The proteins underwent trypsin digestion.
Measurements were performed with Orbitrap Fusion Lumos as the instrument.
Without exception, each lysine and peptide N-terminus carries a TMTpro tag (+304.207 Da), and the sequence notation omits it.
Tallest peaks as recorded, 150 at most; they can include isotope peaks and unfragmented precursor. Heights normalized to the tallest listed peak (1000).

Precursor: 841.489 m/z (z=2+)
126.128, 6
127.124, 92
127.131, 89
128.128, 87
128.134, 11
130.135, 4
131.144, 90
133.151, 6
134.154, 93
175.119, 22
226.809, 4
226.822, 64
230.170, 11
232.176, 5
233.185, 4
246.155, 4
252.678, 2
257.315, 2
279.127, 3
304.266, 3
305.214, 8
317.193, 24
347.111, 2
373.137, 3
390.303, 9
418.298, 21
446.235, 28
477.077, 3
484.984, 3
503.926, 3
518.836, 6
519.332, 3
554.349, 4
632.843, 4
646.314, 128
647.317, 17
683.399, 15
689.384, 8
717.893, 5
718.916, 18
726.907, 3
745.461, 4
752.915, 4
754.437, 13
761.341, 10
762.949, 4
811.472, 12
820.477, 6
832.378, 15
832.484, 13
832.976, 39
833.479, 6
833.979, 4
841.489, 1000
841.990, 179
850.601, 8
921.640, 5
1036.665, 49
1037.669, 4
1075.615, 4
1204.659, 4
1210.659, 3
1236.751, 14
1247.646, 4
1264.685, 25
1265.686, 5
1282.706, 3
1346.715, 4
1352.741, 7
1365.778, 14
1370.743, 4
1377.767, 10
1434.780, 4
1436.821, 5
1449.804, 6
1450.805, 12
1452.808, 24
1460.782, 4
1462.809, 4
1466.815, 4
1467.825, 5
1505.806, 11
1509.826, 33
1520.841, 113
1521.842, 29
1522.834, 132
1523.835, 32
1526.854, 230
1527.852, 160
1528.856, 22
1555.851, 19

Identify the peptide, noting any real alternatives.
IKADAEEAAR 0.99

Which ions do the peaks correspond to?
reporter ion 126.128
reporter ion 127.124
reporter ion 127.131
reporter ion 128.128
reporter ion 128.134
reporter ion 130.135
reporter ion 131.144
reporter ion 133.151
reporter ion 134.154
y1 175.119
y2 246.155
tag ion 305.214
y3 317.193
a1 390.303
b1 418.298
y4 446.235
b5²⁺ 554.349
y9²⁺ 632.843
y6 646.314
y6 iso1 647.317
b7²⁺ 683.399
b8²⁺ 718.916
b9²⁺ 754.437
y7 761.341
y8 832.378
p-H2O²⁺ 832.484
p-NH3²⁺ 832.976
p-NH3²⁺ iso1 833.479
p-NH3²⁺ iso2 833.979
p²⁺ 841.489
p²⁺ iso1 841.990
b2 850.601
b3 921.640
b4 1036.665
b4 iso1 1037.669
b6 1236.751
y9-NH3 1247.646
y9 1264.685
y9 iso1 1265.686
b7 1365.778
b8 1436.821